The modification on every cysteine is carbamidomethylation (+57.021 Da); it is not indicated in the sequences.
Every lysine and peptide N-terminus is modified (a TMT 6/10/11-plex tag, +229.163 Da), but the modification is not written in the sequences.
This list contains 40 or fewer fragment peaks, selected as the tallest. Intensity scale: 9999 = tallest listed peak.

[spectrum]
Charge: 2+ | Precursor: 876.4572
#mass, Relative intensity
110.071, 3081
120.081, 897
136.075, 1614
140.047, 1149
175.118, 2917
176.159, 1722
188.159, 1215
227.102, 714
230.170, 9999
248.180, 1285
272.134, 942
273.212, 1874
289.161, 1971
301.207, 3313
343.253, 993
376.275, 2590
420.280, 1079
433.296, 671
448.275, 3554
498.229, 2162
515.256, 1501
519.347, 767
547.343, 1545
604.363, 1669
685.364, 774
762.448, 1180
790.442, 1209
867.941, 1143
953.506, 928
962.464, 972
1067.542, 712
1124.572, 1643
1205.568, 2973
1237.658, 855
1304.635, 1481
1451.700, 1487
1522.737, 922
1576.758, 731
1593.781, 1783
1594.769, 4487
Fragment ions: [(120.081, "F immonium"), (136.075, "Y immonium"), (175.118, "y1"), (227.102, "internal-PE"), (230.170, "whole tag"), (272.134, "y2-NH3"), (273.212, "a1"), (289.161, "y2"), (301.207, "b1"), (420.280, "a2"), (448.275, "b2"), (498.229, "y4-NH3"), (515.256, "y4"), (519.347, "a3"), (547.343, "b3"), (604.363, "b4"), (685.364, "y6"), (762.448, "a5"), (790.442, "b5"), (867.941, "precursor-NH3^2"), (953.506, "b6"), (962.464, "y8"), (1067.542, "b7"), (1124.572, "b8"), (1205.568, "y10"), (1237.658, "b9"), (1304.635, "y11"), (1451.700, "y12")]
Suggested sequence: AFVGWYNGLPENR, 0.99
Modifications: only the fixed ones
Monoisotopic mass: 1750.8994 Da
Share of listed intensity explained: 72%
Species: Nematostella vectensis
Residues whose order the peaks leave open: P10-E11

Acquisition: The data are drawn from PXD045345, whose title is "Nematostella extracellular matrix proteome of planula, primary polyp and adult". Sample source (organism): Nematostella vectensis. Proteins were proteolysed with trypsin. Instrument for these spectra: Q Exactive.